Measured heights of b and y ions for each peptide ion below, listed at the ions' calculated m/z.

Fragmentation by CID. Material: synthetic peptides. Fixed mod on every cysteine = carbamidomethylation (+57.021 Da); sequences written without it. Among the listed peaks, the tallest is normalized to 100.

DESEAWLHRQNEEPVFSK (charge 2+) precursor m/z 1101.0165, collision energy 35
381.21 14 y_3+
480.28 3 y_4+
532.19 3 b_5+
577.33 57 y_5+
626.79 2 b_10++
683.81 3 b_11++
685.84 2 y_11++
706.38 12 y_6+
718.27 7 b_6+
742.39 3 y_12++
748.33 13 b_12++
812.85 30 b_13++
831.35 9 b_7+
835.42 21 y_7+
861.38 29 b_14++
870.94 36 y_14++
910.91 61 b_15++
935.47 4 y_15++
949.46 9 y_8+
968.41 19 b_8+
978.98 43 y_16++
984.45 63 b_16++
1027.96 35 b_17++
1043.50 100 y_17++
1077.52 6 y_9+
1124.51 14 b_9+
1233.62 29 y_10+
1252.57 13 b_10+
1366.61 11 b_11+
1370.68 35 y_11+
1483.77 14 y_12+
1495.66 32 b_12+
1624.70 75 b_13+
1669.84 3 y_13+
1721.75 1 b_14+
1820.82 11 b_15+
1967.89 1 b_16+

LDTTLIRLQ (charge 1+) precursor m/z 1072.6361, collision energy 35
544.30 1 b_5+
642.43 1 y_5+
813.48 11 b_7+
844.53 100 y_7+
926.57 11 b_8+

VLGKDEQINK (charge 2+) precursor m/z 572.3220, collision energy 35
213.16 8 b_2+
261.16 13 y_2+
270.18 2 b_3+
374.24 6 y_3+
398.28 4 b_4+
437.74 7 y_7++
466.25 100 y_8++
499.27 3 b_9++
502.30 10 y_4+
513.30 12 b_5+
522.79 66 y_9++
631.34 17 y_5+
642.35 8 b_6+
746.37 41 y_6+
770.40 9 b_7+
874.46 5 y_7+
883.49 17 b_8+
931.48 62 y_8+
997.53 10 b_9+
1044.57 2 y_9+

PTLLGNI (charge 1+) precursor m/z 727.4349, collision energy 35
246.14 3 y_2+
303.17 6 y_3+
312.19 36 b_3+
416.25 29 y_4+
425.28 65 b_4+
482.30 35 b_5+
529.33 38 y_5+
596.34 100 b_6+
630.38 6 y_6+

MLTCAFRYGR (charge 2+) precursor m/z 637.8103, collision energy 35
232.14 7 y_2+
245.13 24 b_2+
346.18 16 b_3+
349.69 4 y_5++
385.21 10 y_6++
395.20 51 y_3+
440.71 3 b_7++
465.22 21 y_7++
506.21 100 b_4+
515.75 51 y_8++
522.24 6 b_8++
550.75 6 b_9++
551.30 15 y_4+
572.29 69 y_9++
577.25 12 b_5+
698.37 12 y_5+
724.32 4 b_6+
769.41 13 y_6+
880.42 34 b_7+
929.44 9 y_7+
1030.49 24 y_8+
1043.48 9 b_8+
1100.50 43 b_9+
1143.57 1 y_9+

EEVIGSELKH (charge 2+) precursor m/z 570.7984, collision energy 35
259.09 18 b_2+
284.17 8 y_2+
335.68 3 y_6++
358.16 30 b_3+
392.22 11 y_7++
397.26 9 y_3+
441.76 49 y_8++
471.24 11 b_4+
493.26 11 b_9++
506.28 28 y_9++
526.30 29 y_4+
528.27 12 b_5+
613.33 18 y_5+
670.35 100 y_6+
744.34 5 b_7+
783.44 54 y_7+
857.43 11 b_8+
882.50 24 y_8+
985.52 11 b_9+
1011.55 4 y_9+

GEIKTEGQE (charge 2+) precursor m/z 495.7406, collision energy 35
148.06 13 y_1+
187.07 29 b_2+
276.12 6 y_2+
300.16 25 b_3+
329.67 2 b_6++
333.14 21 y_3+
346.17 3 y_6++
358.18 6 b_7++
402.71 35 y_7++
422.21 32 b_8++
428.25 21 b_4+
462.18 24 y_4+
467.23 32 y_8++
529.30 15 b_5+
563.23 26 y_5+
658.34 52 b_6+
691.33 75 y_6+
715.36 21 b_7+
804.41 73 y_7+
843.42 100 b_8+

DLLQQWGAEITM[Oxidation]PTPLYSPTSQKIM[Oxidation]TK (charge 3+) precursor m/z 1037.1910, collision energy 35
342.20 3 b_3+
382.72 1 y_6++
395.20 2 y_3+
426.24 2 y_7++
470.26 3 b_4+
508.28 2 y_4+
525.29 5 y_9++
568.80 15 y_10++
598.32 6 b_5+
636.37 2 y_5+
650.33 6 y_11++
706.88 2 y_12++
755.40 22 y_13++
764.43 2 y_6+
784.40 17 b_6+
805.93 5 y_14++
841.42 5 b_7+
851.47 3 y_7+
854.45 55 y_15++
912.46 8 b_8+
927.97 43 y_16++
952.51 4 y_8+
978.49 55 y_17++
1041.50 2 b_9+
1049.57 4 y_9+
1099.56 32 y_19++
1135.08 18 y_20++
1136.60 10 y_10+
1154.58 20 b_10+
1163.59 100 y_21++
1255.63 6 b_11+
1256.63 62 y_22++
1299.66 4 y_11+
1301.65 2 b_23++
1320.66 27 y_23++
1358.19 4 b_24++
1384.69 13 y_24++
1402.67 9 b_12+
1412.75 2 y_12+
1431.71 5 b_25++
1497.77 2 y_26++
1509.80 4 y_13+
1600.77 4 b_14+
1610.85 2 y_14+
1707.90 1 y_15+
1973.97 1 b_17+